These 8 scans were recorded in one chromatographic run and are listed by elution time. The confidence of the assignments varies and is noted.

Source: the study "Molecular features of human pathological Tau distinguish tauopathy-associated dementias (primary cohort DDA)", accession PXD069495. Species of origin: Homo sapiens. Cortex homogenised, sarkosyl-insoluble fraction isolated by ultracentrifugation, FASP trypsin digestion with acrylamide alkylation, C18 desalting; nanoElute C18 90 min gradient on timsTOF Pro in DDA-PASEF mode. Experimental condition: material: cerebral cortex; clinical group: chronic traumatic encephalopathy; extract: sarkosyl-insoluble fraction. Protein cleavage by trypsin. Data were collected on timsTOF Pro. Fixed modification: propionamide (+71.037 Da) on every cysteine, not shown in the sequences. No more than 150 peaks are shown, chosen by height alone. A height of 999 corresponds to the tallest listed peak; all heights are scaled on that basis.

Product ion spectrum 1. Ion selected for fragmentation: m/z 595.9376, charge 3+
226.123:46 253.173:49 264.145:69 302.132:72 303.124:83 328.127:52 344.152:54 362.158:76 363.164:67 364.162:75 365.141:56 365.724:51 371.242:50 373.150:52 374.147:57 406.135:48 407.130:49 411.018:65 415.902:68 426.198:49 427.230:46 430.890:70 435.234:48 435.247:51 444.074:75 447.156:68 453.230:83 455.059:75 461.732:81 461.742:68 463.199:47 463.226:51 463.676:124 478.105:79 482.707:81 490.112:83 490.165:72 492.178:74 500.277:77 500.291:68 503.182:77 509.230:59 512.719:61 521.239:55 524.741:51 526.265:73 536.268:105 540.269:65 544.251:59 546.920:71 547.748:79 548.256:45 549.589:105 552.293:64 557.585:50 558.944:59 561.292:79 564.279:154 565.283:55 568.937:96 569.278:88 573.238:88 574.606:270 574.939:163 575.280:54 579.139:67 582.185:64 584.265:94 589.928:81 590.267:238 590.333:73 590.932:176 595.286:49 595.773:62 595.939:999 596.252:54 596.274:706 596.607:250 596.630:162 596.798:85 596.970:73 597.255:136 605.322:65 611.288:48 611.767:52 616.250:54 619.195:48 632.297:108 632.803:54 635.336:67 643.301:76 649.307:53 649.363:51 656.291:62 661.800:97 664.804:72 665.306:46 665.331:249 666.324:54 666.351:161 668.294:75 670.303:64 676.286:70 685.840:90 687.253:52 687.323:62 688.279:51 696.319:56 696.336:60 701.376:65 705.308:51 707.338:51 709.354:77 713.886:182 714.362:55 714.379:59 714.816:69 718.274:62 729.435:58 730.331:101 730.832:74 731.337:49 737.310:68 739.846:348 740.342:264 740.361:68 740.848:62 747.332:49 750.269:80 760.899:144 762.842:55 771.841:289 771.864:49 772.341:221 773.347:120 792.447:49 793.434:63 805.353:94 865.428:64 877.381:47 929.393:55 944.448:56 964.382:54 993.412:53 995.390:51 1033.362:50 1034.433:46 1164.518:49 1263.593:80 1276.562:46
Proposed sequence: DKSQM(ox)EEEKTEM(ox)IR
Estimated probability: 98%
Alternatives: none close
Mass error: -0.6 ppm | Species: Homo sapiens | Neutral mass: 1784.791 Da | Order taken from the database: D1-K2, S3-E6, M12-R14
Fragment ions:
mz,ion
226.12,b2-H2O
371.24,y3-CH4SO
435.25,y3
453.23,y7-NH3++
461.73,y7++
526.27,y8++
564.28,y4
565.28,y4 13C
574.61,precursor-CH4SO+++
574.94,precursor-CH4SO+++ 13C
589.93,precursor-H2O+++
590.27,precursor-NH3+++
595.94,precursor+++
596.27,precursor+++ 13C
596.61,precursor+++ 13C2
611.77,b10++
665.33,y5
676.29,b11++
718.27,b6-NH3
739.85,y12-CH4SO++
740.34,y12-CH4SO++ 13C
740.85,y12-CH4SO++ 13C2
762.84,y12-H2O++
771.84,y12++
772.34,y12++ 13C
793.43,y6
1263.59,y10-CH4SO

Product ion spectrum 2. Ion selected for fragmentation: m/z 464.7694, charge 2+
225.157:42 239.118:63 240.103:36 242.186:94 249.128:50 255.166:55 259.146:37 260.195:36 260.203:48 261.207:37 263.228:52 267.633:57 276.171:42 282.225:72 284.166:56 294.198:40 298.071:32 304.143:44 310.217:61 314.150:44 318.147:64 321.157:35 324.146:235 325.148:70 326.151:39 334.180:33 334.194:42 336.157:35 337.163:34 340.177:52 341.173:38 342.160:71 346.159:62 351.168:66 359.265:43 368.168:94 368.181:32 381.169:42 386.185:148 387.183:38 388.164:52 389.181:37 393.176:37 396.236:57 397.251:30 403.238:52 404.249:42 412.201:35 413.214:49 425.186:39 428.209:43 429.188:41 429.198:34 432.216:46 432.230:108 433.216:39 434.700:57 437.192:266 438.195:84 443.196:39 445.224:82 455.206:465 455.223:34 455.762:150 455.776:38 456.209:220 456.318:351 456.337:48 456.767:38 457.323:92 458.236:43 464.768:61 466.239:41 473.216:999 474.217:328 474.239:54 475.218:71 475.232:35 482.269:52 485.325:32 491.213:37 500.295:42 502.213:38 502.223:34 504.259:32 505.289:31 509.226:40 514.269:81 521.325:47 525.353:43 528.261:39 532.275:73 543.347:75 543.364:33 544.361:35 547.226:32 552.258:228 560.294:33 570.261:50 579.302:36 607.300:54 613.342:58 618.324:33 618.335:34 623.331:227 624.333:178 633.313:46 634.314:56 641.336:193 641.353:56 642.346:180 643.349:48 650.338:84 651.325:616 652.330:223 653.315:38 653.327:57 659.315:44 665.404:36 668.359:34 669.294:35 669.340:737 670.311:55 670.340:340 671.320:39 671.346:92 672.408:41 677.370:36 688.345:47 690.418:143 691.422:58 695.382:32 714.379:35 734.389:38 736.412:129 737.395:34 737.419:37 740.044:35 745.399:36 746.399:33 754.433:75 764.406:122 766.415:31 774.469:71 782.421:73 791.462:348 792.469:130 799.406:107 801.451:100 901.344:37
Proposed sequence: HTFSPVIK
Estimated probability: 99%
Alternatives: none close
Mass error: +6.9 ppm | Species: Homo sapiens | Neutral mass: 927.524 Da | Order taken from the database: none
Fragment ions:
mz,ion
239.12,b2
242.19,y2-H2O
260.20,y2
318.15,TFS-H2O internal
336.16,TFS internal
359.27,y3
368.17,b3-H2O
386.19,b3
396.24,y7++
455.21,b4-H2O
455.76,precursor-H2O++
456.32,y4
457.32,y4 13C
464.77,precursor++
473.22,b4
474.22,b4 13C
475.22,b4 13C2
543.35,y5
552.26,b5-H2O
570.26,b5
641.34,a6
651.33,b6-H2O
652.33,b6-H2O 13C
669.34,b6
670.34,b6 13C
671.35,b6 13C2
672.41,y6-H2O
690.42,y6
691.42,y6 13C
764.41,b7-H2O
782.42,b7
791.46,y7
792.47,y7 13C

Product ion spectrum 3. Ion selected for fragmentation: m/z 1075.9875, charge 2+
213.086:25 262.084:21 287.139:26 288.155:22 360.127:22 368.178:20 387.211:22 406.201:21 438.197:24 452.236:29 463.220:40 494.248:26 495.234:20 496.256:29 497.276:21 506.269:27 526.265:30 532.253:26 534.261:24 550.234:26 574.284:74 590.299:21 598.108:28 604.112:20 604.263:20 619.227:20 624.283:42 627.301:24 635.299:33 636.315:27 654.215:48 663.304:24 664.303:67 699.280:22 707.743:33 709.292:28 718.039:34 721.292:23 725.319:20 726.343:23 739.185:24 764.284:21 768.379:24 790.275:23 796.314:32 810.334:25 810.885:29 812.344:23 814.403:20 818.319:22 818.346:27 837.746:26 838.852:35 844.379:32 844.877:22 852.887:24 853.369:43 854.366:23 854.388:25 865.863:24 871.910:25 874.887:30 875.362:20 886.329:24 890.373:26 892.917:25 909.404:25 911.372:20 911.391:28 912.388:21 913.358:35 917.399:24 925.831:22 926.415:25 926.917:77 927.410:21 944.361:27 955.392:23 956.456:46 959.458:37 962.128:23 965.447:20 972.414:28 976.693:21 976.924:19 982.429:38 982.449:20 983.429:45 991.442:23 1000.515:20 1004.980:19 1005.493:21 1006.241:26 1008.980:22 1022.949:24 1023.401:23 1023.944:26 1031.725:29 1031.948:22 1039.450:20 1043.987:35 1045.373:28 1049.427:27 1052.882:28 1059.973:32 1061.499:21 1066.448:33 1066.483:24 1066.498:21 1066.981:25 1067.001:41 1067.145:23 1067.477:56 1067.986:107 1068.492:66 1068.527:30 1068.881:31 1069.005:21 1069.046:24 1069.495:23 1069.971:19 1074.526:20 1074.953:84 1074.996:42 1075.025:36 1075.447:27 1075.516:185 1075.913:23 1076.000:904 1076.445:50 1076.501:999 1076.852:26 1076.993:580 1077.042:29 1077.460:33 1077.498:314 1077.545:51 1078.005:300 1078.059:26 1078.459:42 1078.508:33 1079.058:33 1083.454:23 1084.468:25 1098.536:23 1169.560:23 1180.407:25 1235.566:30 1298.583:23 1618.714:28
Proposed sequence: GLEYAEM(ox)TATTLETESSSSK
Estimated probability: 99%
Alternatives: none close
Mass error: +1.5 ppm | Species: Homo sapiens | Neutral mass: 2149.960 Da | Order taken from the database: G1-E3, T11-L12, E13-T14, E15-K20
Fragment ions:
mz,ion
463.22,b4
506.27,a5
534.26,b5
624.28,y6
663.30,b6
810.33,b7
854.39,y8
911.39,b8
912.39,b8 13C
917.40,y17-H2O++
926.42,y17++
982.43,b9
983.43,b9 13C
1067.00,precursor-H2O++
1067.48,precursor-NH3++
1067.99,precursor-NH3++ 13C
1068.49,precursor-NH3++ 13C2
1068.53,y10
1076.00,precursor++
1076.50,precursor++ 13C
1083.45,b10
1169.56,y11

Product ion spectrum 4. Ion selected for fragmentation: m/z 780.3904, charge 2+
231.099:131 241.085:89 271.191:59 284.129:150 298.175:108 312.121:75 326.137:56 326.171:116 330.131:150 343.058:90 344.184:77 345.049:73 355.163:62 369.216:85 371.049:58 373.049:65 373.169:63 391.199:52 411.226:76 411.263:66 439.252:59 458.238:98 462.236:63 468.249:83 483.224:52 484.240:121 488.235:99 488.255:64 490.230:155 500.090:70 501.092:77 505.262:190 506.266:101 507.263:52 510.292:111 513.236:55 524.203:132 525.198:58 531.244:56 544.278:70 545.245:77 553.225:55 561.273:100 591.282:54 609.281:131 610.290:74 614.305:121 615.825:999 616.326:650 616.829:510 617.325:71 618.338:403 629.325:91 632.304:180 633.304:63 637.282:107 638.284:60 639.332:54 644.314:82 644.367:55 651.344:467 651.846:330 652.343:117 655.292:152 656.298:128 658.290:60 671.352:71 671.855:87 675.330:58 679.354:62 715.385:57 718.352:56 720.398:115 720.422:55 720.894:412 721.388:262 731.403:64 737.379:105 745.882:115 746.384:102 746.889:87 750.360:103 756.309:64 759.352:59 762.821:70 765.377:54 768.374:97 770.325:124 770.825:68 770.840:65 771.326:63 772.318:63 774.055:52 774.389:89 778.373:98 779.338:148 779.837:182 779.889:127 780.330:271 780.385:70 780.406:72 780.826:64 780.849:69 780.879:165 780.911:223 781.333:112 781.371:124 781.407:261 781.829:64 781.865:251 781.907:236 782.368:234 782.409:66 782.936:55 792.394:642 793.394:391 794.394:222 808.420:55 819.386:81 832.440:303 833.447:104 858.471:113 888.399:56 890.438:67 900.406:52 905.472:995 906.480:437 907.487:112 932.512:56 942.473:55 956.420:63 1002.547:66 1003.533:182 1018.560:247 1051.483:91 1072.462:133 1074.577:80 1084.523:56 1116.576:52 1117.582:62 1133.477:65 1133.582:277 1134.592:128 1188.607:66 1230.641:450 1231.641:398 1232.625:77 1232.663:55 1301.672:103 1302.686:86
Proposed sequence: EEAPDILCLQETK
Estimated probability: 99%
Alternatives: none close
Mass error: +7.3 ppm | Species: Homo sapiens | Neutral mass: 1558.766 Da | Order taken from the database: Q10-K13
Fragment ions:
mz,ion
231.10,a2
241.09,b2-H2O
312.12,b3-H2O
326.17,PDI internal
330.13,b3
439.25,PDIL internal
488.24,y4-NH3
505.26,y4
506.27,y4 13C
524.20,b5-H2O
615.83,y10++
616.33,y10++ 13C
616.83,y10++ 13C2
617.33,y10++ 13C3
618.34,y5
637.28,b6-H2O
638.28,b6-H2O 13C
651.34,y11++
651.85,y11++ 13C
652.34,y11++ 13C2
655.29,b6
656.30,b6 13C
750.36,b7-H2O
768.37,b7
774.39,y6-H2O
780.39,precursor++
792.39,y6
793.39,y6 13C
794.39,y6 13C2
905.47,y7
906.48,y7 13C
907.49,y7 13C2
1018.56,y8
1116.58,y9-NH3
1117.58,y9-NH3 13C
1133.58,y9
1134.59,y9 13C
1230.64,y10
1231.64,y10 13C
1301.67,y11
1302.69,y11 13C

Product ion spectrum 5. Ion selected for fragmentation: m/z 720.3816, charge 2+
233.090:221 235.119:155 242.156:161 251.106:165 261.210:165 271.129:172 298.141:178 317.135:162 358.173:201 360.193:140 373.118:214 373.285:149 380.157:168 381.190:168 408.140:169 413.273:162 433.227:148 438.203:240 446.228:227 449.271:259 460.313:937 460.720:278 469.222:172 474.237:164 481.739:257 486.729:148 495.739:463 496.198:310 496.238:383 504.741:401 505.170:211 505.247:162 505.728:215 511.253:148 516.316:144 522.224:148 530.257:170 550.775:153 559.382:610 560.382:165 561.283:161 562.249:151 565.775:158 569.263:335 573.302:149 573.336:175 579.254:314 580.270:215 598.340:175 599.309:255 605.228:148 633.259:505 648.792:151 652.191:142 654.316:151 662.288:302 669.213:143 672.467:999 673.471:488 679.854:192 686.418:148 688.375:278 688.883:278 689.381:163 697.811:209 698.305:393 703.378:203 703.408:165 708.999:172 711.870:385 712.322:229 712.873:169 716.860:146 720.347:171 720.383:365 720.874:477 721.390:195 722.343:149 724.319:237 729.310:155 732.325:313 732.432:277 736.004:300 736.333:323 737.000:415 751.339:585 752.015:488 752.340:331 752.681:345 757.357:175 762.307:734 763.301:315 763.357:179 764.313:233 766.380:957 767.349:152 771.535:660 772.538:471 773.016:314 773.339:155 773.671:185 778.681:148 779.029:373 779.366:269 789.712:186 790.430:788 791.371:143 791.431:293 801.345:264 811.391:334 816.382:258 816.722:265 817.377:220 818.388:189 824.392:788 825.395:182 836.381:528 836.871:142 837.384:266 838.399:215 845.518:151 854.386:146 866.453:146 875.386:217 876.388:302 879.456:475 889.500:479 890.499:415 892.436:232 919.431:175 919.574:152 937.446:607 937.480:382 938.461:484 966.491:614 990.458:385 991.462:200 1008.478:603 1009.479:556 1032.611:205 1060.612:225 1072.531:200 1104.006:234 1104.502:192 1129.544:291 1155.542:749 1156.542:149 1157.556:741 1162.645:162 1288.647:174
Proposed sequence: YDENM(ox)VLVSLLK
Estimated probability: 90%
Alternatives: none close
Mass error: +7.6 ppm | Species: Homo sapiens | Neutral mass: 1438.749 Da | Order taken from the database: Y1-E3, N4-M5, L10-K12
Fragment ions:
mz,ion
251.11,a2
373.29,y3
408.14,b3
460.31,y4
559.38,y5
560.38,y5 13C
652.19,b5-NH3
669.21,b5
672.47,y6
673.47,y6 13C
688.38,precursor-CH4SO++
711.87,precursor-NH3++
771.54,y7
772.54,y7 13C
817.38,b7-CH4SO
1032.61,y9

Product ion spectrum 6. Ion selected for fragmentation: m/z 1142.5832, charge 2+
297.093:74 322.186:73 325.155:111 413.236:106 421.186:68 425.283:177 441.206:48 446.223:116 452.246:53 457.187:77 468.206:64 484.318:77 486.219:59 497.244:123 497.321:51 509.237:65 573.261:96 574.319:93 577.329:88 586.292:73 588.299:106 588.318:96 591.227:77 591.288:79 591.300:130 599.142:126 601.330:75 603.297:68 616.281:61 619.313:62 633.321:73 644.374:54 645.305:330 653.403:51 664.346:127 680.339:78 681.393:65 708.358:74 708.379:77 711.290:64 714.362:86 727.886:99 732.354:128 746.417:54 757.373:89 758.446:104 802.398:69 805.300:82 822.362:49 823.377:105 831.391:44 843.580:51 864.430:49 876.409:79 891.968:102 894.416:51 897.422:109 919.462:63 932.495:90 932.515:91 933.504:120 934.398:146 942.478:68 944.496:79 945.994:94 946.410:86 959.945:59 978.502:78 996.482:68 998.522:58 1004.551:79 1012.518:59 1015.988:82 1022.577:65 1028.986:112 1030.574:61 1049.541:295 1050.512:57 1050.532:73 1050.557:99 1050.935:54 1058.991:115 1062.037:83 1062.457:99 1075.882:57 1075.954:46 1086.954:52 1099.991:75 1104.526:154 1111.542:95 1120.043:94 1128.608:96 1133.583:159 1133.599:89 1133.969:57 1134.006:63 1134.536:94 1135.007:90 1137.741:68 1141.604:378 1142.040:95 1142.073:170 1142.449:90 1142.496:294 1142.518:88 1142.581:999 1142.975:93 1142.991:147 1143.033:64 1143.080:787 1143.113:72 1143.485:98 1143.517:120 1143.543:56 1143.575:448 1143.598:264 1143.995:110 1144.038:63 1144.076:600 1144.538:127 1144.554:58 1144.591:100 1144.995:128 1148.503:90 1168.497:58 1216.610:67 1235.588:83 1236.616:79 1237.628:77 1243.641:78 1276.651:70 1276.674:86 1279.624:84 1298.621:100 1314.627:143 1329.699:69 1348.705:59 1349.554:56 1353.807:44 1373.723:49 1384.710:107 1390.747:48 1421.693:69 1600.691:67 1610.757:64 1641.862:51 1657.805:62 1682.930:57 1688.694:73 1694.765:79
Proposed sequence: ESSSLVQYDLIGQTVSSETIK
Estimated probability: 60%
Alternatives: something unlisted (prob. 40%)
Neutral mass: 2283.152 Da
Fragment ions:
mz,ion
486.22,b5-H2O
577.33,y5
603.30,b6
664.35,y6
876.41,b8-H2O
894.42,b8
1049.54,y10
1104.53,b10-H2O
1133.58,precursor-H2O++
1142.58,precursor++
1373.72,y13-NH3
1390.75,y13

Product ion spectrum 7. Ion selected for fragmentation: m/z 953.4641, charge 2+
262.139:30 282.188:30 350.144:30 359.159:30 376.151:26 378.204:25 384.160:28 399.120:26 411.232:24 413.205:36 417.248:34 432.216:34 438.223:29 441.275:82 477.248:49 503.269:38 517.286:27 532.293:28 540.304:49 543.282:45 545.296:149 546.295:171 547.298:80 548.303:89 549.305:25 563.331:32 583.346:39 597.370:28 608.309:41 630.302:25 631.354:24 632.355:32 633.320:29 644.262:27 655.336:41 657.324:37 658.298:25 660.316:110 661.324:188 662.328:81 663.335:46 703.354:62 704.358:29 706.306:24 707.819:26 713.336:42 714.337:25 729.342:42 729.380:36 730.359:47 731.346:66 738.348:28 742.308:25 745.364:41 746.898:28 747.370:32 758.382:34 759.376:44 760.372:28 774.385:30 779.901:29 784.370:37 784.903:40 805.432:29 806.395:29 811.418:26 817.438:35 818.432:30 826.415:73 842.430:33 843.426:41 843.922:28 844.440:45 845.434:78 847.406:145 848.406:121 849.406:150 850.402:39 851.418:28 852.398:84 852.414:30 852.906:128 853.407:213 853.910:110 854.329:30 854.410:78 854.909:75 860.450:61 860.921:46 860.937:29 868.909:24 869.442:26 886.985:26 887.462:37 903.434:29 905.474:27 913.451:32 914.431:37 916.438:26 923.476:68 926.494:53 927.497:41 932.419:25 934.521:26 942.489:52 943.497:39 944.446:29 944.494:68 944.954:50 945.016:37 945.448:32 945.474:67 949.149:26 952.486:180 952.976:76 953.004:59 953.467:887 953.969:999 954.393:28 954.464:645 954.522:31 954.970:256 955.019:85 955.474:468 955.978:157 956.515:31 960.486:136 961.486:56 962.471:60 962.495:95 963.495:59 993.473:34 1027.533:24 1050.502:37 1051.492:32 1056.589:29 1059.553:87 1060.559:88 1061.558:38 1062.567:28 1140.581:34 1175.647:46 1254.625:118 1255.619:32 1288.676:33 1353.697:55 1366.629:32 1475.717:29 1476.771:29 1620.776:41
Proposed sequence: LSPLEACAHSFFDELR
Estimated probability: 90%
Alternatives: none close
Mass error: +2.4 ppm | Species: Homo sapiens | Neutral mass: 1904.914 Da | Order taken from the database: L1-S2, P3-E5, A6-A8, F11-D13, E14-R16
Fragment ions:
mz,ion
417.25,y3
540.30,b5
661.32,y5-H2O
662.33,y5-H2O 13C
663.34,y5-H2O 13C2
826.42,y6
853.41,y14++
853.91,y14++ 13C
854.41,y14++ 13C2
854.91,y14++ 13C3
913.45,y7
944.45,precursor-H2O++
944.95,precursor-NH3++
945.45,precursor-NH3++ 13C
953.47,precursor++
953.97,precursor++ 13C
954.46,precursor++ 13C2
954.97,precursor++ 13C3
993.47,b9
1050.50,y8
1366.63,y11

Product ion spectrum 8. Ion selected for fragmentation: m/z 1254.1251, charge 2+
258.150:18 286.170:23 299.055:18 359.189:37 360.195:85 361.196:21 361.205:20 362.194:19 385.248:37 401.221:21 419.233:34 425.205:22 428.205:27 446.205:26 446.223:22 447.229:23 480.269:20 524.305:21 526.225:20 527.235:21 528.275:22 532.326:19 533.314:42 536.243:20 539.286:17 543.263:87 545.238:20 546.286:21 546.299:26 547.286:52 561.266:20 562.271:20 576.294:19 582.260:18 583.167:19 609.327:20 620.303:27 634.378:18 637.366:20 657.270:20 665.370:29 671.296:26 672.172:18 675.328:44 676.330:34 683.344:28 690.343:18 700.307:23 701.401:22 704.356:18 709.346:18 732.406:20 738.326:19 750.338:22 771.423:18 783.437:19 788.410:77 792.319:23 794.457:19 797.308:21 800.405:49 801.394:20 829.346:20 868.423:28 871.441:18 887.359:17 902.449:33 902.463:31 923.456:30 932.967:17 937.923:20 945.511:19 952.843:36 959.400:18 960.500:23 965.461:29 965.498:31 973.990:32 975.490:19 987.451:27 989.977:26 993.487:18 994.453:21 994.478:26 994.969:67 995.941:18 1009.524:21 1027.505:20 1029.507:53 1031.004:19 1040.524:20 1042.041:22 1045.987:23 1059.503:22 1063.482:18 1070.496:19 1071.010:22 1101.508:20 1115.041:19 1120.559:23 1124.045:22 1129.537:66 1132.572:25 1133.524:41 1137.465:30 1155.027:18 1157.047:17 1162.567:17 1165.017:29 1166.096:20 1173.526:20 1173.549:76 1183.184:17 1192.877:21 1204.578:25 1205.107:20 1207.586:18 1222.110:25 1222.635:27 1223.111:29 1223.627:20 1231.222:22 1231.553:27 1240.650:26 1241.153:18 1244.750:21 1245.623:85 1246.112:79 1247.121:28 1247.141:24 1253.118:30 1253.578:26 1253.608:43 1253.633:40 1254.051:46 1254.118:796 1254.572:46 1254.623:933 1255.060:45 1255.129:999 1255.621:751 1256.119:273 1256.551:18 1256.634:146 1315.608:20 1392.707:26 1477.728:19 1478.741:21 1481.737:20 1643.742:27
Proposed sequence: M(ox)VISNPAATQSDIDFLIEEIER
Estimated probability: 90%
Alternatives: none close
Mass error: +3.8 ppm | Species: Homo sapiens | Neutral mass: 2506.236 Da | Order taken from the database: M1-I3, P6-A8, T9-Q10, S11-D12, I13-L16, E19-R22
Fragment ions:
mz,ion
360.20,b3
361.20,b3 13C
419.23,a4
447.23,b4
528.28,y4-H2O
543.26,b5-H2O
546.29,y4
561.27,b5
675.33,y5
676.33,y5 13C
788.41,y6
800.41,b8
965.46,y17-NH3++
973.99,y17++
1029.51,b10
1231.55,b12
1245.62,precursor-NH3++
1254.12,precursor++
1254.62,precursor++ 13C
1255.13,precursor++ 13C2
1255.62,precursor++ 13C3
1478.74,y12